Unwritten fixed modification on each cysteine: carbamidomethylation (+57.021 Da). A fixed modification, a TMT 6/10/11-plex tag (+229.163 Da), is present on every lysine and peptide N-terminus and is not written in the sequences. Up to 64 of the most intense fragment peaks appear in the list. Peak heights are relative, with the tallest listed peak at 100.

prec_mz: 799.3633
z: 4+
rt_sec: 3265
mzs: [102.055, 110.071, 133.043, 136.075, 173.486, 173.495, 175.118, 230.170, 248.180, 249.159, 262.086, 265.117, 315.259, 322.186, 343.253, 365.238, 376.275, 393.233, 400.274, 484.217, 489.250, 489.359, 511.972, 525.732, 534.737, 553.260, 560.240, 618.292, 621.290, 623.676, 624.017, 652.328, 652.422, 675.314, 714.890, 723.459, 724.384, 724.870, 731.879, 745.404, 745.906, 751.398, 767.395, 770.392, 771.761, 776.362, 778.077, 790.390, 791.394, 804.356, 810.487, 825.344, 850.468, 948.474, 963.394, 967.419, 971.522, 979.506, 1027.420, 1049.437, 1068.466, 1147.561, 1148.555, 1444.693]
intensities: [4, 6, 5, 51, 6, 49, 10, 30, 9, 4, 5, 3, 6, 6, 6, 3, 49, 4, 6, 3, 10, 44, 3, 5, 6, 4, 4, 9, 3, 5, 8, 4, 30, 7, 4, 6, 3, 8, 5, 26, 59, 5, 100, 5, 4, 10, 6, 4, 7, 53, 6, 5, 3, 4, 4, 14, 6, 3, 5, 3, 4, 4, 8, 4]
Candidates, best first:
- SGDEGEYTCTASNEHGQATCSAYLK [fairly confident, 90%]
Precursor mass error: -2.9 ppm
Explained intensity: 43%
Stretches of unproven order: S1-D3, C9-C20
Interpreted peaks: 102.06 [E immonium], 110.07 [H immonium], 133.04 [C(cam) immonium], 136.08 [Y immonium], 230.17 [tag ion], 376.28 [y1], 489.25 [b3], 489.36 [y2], 618.29 [b4], 652.42 [y3], 675.31 [b5], 723.46 [y4], 776.36 [a6], 804.36 [b6], 810.49 [y5], 967.42 [b7], 1068.47 [b8]

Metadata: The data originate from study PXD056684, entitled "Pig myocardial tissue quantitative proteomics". The sample was taken from Sus scrofa domesticus. Digestion enzyme: trypsin. Recorded with HCD fragmentation (instrument: Orbitrap Fusion).